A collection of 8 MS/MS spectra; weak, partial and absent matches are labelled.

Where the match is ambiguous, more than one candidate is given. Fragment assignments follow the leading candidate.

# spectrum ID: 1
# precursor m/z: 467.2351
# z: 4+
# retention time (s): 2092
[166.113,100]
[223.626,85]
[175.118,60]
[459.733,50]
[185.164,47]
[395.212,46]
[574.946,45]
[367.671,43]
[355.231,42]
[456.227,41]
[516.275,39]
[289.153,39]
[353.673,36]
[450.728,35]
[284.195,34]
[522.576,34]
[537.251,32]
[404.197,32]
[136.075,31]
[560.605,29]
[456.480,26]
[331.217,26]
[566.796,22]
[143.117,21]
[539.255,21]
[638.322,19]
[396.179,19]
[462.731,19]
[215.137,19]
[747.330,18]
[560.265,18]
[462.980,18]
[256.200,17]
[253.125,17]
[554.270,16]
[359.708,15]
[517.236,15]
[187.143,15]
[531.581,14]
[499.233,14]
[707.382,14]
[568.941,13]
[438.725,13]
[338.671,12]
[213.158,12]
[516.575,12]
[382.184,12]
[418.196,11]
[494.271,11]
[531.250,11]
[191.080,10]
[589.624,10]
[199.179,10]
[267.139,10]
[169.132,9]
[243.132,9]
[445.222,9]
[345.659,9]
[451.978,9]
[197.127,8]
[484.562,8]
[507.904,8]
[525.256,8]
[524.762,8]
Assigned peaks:
m/z 175.12: y1 +R
m/z 331.22: y2 +R
m/z 166.11: y2 2+
m/z 223.63: y3 2+ +D
m/z 338.67: y5 2+ +TE
m/z 395.21: y6 2+ +L
m/z 459.73: y7 2+ +E
m/z 516.28: y8 2+ +I
m/z 566.80: y9 2+ +T
m/z 499.23: y12 3+ +PVE[+37.9469]
m/z 589.62: y15 3+ +LGT
m/z 213.16: b2 +VL
m/z 450.73: y7-H2O 2+
m/z 185.16: a2
m/z 462.73: precursor-H2O 4+
m/z 462.98: precursor-NH3 4+
Interpretation: VLGTPVETIELTEDRR and a calcium ion in place of two protons (+37.947 Da), position not fixed by the fragments (prob. 0.90)

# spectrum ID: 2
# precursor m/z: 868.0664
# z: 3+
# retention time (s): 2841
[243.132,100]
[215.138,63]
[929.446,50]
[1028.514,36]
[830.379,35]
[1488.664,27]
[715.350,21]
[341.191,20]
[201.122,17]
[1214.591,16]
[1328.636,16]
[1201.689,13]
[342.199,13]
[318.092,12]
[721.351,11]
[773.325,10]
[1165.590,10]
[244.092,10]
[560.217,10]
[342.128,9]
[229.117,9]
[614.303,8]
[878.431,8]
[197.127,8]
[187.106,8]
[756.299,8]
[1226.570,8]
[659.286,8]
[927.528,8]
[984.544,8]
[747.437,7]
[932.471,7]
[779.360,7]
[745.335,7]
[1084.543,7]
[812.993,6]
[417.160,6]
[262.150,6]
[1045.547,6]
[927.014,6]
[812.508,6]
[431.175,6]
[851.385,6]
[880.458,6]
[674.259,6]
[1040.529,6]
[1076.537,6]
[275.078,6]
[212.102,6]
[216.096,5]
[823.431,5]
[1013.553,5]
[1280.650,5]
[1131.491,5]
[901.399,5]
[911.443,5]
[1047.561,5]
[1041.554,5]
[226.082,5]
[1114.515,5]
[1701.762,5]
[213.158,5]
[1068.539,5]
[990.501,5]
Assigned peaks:
m/z 341.19: y2 +H[+57.0215]K
m/z 614.30: y4 +C[+57.0215]L
m/z 715.35: y5 +T
m/z 830.38: y6 +D
m/z 929.45: y7 +V
m/z 1028.51: y8 +V
m/z 1214.59: y9 +W
m/z 1328.64: y10 +N
m/z 1488.66: y11 +C[+57.0215]
m/z 1701.76: y13 +NV
m/z 851.39: y13 2+
m/z 243.13: b2 +LE
m/z 342.20: b3 +V
m/z 659.29: b6 +SDD
m/z 901.40: b8 +LE
m/z 1114.52: b10 +NV
m/z 911.44: y7-H2O
m/z 215.14: a2
m/z 187.11: int. VS
m/z 201.12: int. EV-CO
m/z 216.10: int. EN-CO
m/z 226.08: int. EN-H2O
m/z 229.12: int. EV
m/z 244.09: int. EN
m/z 275.08: int. C[+57.0215]N
m/z 318.09: int. SDD
m/z 417.16: int. VSDD
m/z 431.18: int. EVSD
Interpretation: LEVSDDLENVC[+57.0215]NWVVDTC[+57.0215]LH[+57.0215]K (prob. 0.65); alternatively LEVSDDLENVC[+57.0215]NWVVDTC[+57.0215]LHK[+57.0215] (prob. 0.10); alternatively none of these (prob. 0.25)

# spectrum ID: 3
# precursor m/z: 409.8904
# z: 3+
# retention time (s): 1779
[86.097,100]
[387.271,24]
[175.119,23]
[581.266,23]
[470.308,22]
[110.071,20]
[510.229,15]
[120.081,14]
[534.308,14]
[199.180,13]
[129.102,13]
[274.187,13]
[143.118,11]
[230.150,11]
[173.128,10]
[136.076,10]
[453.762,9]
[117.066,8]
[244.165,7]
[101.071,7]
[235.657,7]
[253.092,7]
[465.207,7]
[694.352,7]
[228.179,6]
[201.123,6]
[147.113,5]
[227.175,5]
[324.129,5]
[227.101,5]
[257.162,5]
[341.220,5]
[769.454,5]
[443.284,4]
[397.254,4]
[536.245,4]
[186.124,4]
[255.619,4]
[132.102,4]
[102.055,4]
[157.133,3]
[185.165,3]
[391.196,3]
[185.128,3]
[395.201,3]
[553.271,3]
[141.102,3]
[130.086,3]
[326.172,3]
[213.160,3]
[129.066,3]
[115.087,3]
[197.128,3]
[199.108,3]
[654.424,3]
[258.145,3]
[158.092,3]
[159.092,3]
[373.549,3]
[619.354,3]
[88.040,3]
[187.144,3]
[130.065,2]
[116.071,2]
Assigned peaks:
m/z 175.12: y1 +R
m/z 274.19: y2 +V
m/z 387.27: y3 +I
m/z 534.31: y4 +M[+15.9949]
m/z 258.15: b2 +[+57.0215]-SL
m/z 395.20: b3 +H
m/z 510.23: b4 +D
m/z 255.62: b4 2+
m/z 581.27: b5 +A
m/z 694.35: b6 +I
m/z 158.09: y1-NH3
m/z 257.16: y2-NH3
m/z 470.31: y4-CH4SO
m/z 769.45: y7-CH4SO
m/z 117.07: a1
m/z 230.15: a2
m/z 553.27: a5
m/z 157.13: int. AI-CO
m/z 185.13: int. AI
m/z 185.17: int. IV-CO
m/z 213.16: int. IV
m/z 253.09: int. HD
m/z 324.13: int. HDA
m/z 86.10: imm L/I
m/z 88.04: imm D
m/z 110.07: imm H
Interpretation: [+57.0215]-SLHDAIM[+15.9949]IVR (prob. 0.45); alternatively SLH[+57.0215]DAIM[+15.9949]IVR (prob. 0.25); alternatively none of these (prob. 0.30)

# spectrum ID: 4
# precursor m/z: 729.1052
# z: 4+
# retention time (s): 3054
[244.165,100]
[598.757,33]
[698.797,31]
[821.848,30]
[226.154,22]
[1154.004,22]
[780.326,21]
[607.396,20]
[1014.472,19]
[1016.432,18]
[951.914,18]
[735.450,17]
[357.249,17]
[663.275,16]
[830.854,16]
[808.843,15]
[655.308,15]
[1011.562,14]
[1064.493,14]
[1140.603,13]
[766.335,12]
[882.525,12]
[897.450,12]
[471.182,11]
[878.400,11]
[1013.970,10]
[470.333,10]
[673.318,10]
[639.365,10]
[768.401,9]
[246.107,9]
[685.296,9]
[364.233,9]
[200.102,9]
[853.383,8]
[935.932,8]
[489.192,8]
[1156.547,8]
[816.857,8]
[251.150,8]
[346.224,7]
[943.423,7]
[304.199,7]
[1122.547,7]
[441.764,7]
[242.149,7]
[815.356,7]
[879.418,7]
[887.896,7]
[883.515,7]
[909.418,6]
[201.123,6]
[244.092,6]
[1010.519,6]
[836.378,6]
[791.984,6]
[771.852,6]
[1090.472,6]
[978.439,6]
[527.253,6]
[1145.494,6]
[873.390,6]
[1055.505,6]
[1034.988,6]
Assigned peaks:
m/z 244.17: y2 +PK
m/z 357.25: y3 +L
m/z 470.33: y4 +L
m/z 607.40: y5 +H
m/z 304.20: y5 2+
m/z 735.45: y6 +Q
m/z 882.53: y7 +F
m/z 441.76: y7 2+
m/z 1011.56: y8 +E
m/z 1140.60: y9 +E
m/z 935.93: y15 2+
m/z 1013.97: y17 2+ +GV
m/z 1064.49: y18 2+ +T
m/z 246.11: b3 +SGT
m/z 489.19: b6 +DGA
m/z 673.32: b8 +IA
m/z 226.15: y2-H2O
m/z 1055.51: y18-H2O 2+
m/z 471.18: b6-H2O
m/z 655.31: b8-H2O
m/z 242.15: int. GAI
m/z 244.09: int. DGA
m/z 364.23: int. HLL
m/z 1014.47: y17 2+ isotope
Interpretation: SGTDGAIALTGVDEAYTLEEFQHLLPK with a potassium ion in place of a proton (+37.956 Da); the site is not settled (prob. 0.90)

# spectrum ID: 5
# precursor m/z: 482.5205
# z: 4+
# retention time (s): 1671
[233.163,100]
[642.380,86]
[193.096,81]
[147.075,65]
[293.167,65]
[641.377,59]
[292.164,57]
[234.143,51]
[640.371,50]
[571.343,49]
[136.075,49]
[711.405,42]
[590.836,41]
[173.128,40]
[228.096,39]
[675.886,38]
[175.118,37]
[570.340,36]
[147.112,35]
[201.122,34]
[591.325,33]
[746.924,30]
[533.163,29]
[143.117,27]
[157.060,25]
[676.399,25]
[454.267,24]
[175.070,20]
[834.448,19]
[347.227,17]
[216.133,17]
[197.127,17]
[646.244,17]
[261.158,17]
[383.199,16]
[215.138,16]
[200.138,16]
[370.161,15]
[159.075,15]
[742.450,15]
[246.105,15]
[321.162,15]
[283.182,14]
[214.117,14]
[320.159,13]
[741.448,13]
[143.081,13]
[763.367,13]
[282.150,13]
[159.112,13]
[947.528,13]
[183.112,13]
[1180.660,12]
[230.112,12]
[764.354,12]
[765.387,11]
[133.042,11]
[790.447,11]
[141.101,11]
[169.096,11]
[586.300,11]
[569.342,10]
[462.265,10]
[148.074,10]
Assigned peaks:
m/z 147.11: y1 +K
m/z 234.14: y2 +S
m/z 347.23: y3 +I
m/z 1180.66: y10
m/z 590.84: y10 2+
m/z 640.37: y11 2+ +V
m/z 675.89: y12 2+ +A
m/z 711.41: y13 2+ +A
m/z 746.92: y14 2+ +A
m/z 790.45: y15 2+ +S
m/z 261.16: b2 +FL
m/z 216.13: y2-H2O
m/z 215.14: y4-NH3 2+
m/z 947.53: y8-H2O
m/z 233.16: a2
m/z 214.12: int. AAA
m/z 228.10: int. SSA-H2O
m/z 230.11: int. SAA
m/z 246.11: int. SSA
Interpretation: FLSSAAAVSKEH[+57.0215]PVVISK (prob. 0.55); alternatively FLSSAAAVSKE[+57.0215]HPVVISK (prob. 0.15); alternatively none of these (prob. 0.30)

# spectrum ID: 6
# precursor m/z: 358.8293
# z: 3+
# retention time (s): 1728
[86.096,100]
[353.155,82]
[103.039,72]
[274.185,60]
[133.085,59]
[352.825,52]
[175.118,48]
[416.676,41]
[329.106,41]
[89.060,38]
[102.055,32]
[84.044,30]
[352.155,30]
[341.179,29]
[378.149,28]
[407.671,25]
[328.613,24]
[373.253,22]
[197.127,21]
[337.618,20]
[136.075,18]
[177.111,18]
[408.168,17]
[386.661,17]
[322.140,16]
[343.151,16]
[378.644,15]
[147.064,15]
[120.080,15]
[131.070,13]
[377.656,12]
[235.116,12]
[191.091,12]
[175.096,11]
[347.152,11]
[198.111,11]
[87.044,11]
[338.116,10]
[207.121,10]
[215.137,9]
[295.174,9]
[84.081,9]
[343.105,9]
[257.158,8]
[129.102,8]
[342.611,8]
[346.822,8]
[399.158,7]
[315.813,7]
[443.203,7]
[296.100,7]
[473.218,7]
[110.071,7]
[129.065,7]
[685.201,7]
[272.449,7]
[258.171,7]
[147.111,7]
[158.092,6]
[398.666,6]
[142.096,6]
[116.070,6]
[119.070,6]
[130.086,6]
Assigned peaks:
m/z 175.12: y1 +R
m/z 274.19: y2 +V
m/z 373.25: y3 +V
m/z 416.68: y6 2+ +E[+37.9469]YE
m/z 473.22: y7 2+ +I
m/z 315.81: y7 3+
m/z 158.09: y1-NH3
m/z 257.16: y2-NH3
m/z 407.67: y6-H2O 2+
m/z 102.06: a1
m/z 215.14: a2
m/z 352.83: precursor-H2O 3+
m/z 353.16: precursor-NH3 3+
m/z 84.04: imm E-H2O
m/z 86.10: imm L/I
m/z 136.08: imm Y
Interpretation: EIEYEVVR, carrying a calcium ion in place of two protons (+37.947 Da) at an undetermined site (prob. 0.90)

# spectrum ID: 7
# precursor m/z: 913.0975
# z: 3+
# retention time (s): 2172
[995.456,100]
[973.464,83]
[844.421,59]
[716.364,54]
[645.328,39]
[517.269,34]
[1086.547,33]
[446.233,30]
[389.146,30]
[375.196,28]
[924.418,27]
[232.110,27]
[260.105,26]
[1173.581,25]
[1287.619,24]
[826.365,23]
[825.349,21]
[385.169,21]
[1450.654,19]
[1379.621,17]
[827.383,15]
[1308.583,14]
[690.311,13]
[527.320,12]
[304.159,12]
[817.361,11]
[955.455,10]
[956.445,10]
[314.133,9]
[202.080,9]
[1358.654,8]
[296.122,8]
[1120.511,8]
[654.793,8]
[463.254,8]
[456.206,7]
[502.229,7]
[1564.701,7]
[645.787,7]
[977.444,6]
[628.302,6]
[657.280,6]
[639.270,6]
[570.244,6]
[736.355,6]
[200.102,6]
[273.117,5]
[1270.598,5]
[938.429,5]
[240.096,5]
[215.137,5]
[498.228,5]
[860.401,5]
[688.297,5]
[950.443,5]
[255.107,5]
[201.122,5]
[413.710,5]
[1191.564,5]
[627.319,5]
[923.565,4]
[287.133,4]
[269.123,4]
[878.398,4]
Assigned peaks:
m/z 304.16: y2 +ER
m/z 375.20: y3 +A
m/z 446.23: y4 +A
m/z 517.27: y5 +A
m/z 645.33: y6 +Q
m/z 716.36: y7 +A
m/z 844.42: y8 +Q
m/z 973.46: y9 +E
m/z 1086.55: y10 +L
m/z 1173.58: y11 +S
m/z 1287.62: y12 +N
m/z 1358.65: y13 +A
m/z 260.11: b2 +[+57.0215]-MA
m/z 389.15: b3 +E
m/z 502.23: b4 +I
m/z 688.30: b6 +GE
m/z 825.35: b7 +H
m/z 924.42: b8 +V
m/z 995.46: b9 +A
m/z 498.23: b9 2+
m/z 1308.58: b12 +PSE
m/z 654.79: b12 2+
m/z 1379.62: b13 +A
m/z 690.31: b13 2+
m/z 1450.65: b14 +A
m/z 1564.70: b15 +N
m/z 826.37: b16 2+ +S
m/z 287.13: y2-NH3
m/z 627.32: y6-H2O
m/z 628.30: y6-NH3
m/z 413.71: y8-H2O 2+
m/z 955.46: y9-H2O
m/z 956.45: y9-NH3
m/z 1270.60: y12-NH3
m/z 977.44: b9-H2O
m/z 645.79: b12-H2O 2+
m/z 817.36: b16-H2O 2+
m/z 938.43: b18-H2O 2+
m/z 232.11: a2
m/z 200.10: int. QA
m/z 201.12: int. SL
m/z 202.08: int. NS
m/z 255.11: int. ANS-H2O
m/z 273.12: int. ANS
m/z 296.12: int. PSE-H2O
m/z 314.13: int. PSE
m/z 385.17: int. APSE
m/z 456.21: int. PSEAA
m/z 570.24: int. PSEAAN
Interpretation: [+57.0215]-MAEIGEHVAPSEAANSLEQAQAAAER (prob. 0.50); alternatively M[+57.0215]AEIGEHVAPSEAANSLEQAQAAAER (prob. 0.15); alternatively none of these (prob. 0.35)

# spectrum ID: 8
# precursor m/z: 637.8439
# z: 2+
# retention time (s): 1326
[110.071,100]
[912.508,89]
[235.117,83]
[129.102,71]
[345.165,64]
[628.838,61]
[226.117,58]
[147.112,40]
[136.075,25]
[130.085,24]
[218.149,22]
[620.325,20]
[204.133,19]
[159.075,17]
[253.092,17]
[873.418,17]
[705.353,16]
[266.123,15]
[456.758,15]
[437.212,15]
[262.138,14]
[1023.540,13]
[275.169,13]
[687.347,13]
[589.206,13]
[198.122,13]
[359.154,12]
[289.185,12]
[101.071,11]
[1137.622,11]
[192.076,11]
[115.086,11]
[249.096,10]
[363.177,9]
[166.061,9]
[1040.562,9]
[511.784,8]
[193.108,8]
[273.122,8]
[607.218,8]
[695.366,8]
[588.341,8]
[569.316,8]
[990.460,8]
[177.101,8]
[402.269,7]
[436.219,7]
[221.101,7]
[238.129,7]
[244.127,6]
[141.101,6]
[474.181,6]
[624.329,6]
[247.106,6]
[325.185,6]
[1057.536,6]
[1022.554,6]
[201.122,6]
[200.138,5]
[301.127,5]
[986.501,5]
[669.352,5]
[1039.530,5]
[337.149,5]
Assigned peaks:
m/z 147.11: y1 +K
m/z 218.15: y2 +A
m/z 289.19: y3 +A
m/z 402.27: y4 +L
m/z 912.51: y9
m/z 456.76: y9 2+
m/z 1040.56: y10 +Q
m/z 1137.62: y11 +P
m/z 569.32: y11 2+
m/z 235.12: b2 +HP
m/z 363.18: b3 +Q
m/z 687.35: b7
m/z 873.42: b8 +E[+57.0215]
m/z 437.21: b8 2+
m/z 986.50: b9 +L
m/z 1057.54: b10 +A
m/z 129.10: y1-H2O
m/z 130.09: y1-NH3
m/z 200.14: y2-H2O
m/z 201.12: y2-NH3
m/z 1022.55: y10-H2O
m/z 1023.54: y10-NH3
m/z 511.78: y10-H2O 2+
m/z 345.17: b3-H2O
m/z 1039.53: b10-H2O
m/z 628.84: precursor-H2O 2+
m/z 198.12: int. PQ-CO
m/z 226.12: int. PQ
m/z 325.19: int. PGAV
m/z 624.33: int. PGAVE[+57.0215]L
m/z 101.07: imm Q
m/z 110.07: imm H
Interpretation: HPQPGAVE[+57.0215]LAAK (prob. 0.90)

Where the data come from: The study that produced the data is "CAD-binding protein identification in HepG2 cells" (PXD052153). Sample source (organism): Homo sapiens. The sample: strain: HepG2; material: cell lysate; genotype: stable expression of FLAG-tagged CAD; treatment: pull-down with bait FLAG-CAD; extract: anti-FLAG M2 affinity purification, on-bead tryptic digest. The proteins underwent trypsin digestion. Measured on Q Exactive (HCD).